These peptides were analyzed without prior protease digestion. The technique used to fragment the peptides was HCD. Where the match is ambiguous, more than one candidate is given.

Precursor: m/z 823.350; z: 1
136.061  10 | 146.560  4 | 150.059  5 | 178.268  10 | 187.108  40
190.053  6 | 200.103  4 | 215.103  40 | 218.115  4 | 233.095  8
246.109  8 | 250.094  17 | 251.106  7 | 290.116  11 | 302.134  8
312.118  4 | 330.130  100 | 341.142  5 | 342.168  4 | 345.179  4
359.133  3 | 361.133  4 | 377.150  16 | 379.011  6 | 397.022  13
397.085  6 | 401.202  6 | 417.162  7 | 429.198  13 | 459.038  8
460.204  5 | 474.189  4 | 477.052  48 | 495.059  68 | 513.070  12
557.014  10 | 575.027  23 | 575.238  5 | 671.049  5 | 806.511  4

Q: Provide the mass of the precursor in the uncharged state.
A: 822.343 Da [(m/z − 1.00728) × 1].

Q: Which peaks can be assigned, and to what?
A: 150.059 [y1], 251.106 [y2], 215.103 [b2], 330.130 [b3], 429.198 [b4], 233.095 [y2-H2O], 290.116 [y3-H2O], 377.150 [y4-H2O], 187.108 [a2], 302.134 [a3], 401.202 [a4], 246.109 [internal SGT], 345.179 [internal VSGT]

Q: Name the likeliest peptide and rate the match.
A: DVDVSGTM (confidence 0.98)

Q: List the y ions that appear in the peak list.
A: y1 and y2.

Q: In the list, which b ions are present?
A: b2, b3 and b4.